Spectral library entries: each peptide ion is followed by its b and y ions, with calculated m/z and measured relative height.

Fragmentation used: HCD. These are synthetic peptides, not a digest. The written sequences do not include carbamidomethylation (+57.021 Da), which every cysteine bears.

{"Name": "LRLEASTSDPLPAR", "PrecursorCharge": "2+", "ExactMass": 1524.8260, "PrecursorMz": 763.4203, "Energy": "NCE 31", "mz_array": [553.346, 973.495, 175.119, 1183.632, 343.209, 512.319, 1014.521, 1256.648, 755.405, 943.484, 270.192, 1143.564, 1351.722], "intensity_array": [100, 84, 5, 4, 3, 3, 3, 3, 2, 2, 1, 1, 1], "ion": ["y5", "b9", "y1", "b11", "y3", "b4", "y10", "y12", "y7", "y9", "b2", "y11", "b13"]}

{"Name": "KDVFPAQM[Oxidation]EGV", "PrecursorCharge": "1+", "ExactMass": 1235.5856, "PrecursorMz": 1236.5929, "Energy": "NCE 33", "mz_array": [747.334, 786.414, 490.266, 658.356, 894.403, 451.186, 244.129, 579.244, 587.319, 1062.492, 343.198, 933.450, 650.281, 304.150, 1119.514], "intensity_array": [100, 25, 23, 20, 16, 11, 10, 9, 6, 6, 5, 5, 3, 2, 1], "ion": ["y7", "b7", "b4", "b6", "y8", "y4", "b2", "y5", "b5", "b9", "b3", "b8", "y6", "y3", "b10"]}

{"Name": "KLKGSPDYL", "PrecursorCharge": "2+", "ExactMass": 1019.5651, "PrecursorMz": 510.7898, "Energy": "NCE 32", "mz_array": [726.414, 889.478, 295.165, 132.102, 363.711, 445.243, 507.245, 514.335, 892.477, 779.393, 242.186, 370.281, 611.388], "intensity_array": [100, 56, 43, 41, 34, 30, 18, 17, 15, 10, 9, 7, 4], "ion": ["b7", "b8", "y2", "y1", "b7^2", "b8^2", "y4", "b5", "y8", "y7", "b2", "b3", "b6"]}

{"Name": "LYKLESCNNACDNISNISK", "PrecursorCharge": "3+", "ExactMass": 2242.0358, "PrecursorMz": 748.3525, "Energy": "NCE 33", "mz_array": [548.304, 1050.488, 234.145, 890.458, 775.431, 661.388, 461.272, 647.376, 518.334, 1122.525, 1121.526, 347.229, 147.113, 277.155, 405.250, 597.285, 1008.482, 561.766, 894.439, 1193.562, 618.288, 734.408, 1349.611, 504.745, 1235.568, 525.748, 734.813, 983.951, 1468.620], "intensity_array": [100, 72, 69, 56, 33, 30, 26, 26, 25, 23, 20, 19, 18, 17, 13, 12, 12, 11, 9, 9, 8, 8, 5, 4, 4, 3, 3, 3, 3], "ion": ["y5", "y9", "y2", "y8", "y7", "y6", "y4", "b5", "b4", "b9", "y10", "y3", "y1", "b2", "b3", "b10^2", "b8", "b9^2", "b7", "b10", "y11^2", "b6", "y12", "b8^2", "y11", "y9^2", "b12^2", "y17^2", "b12"]}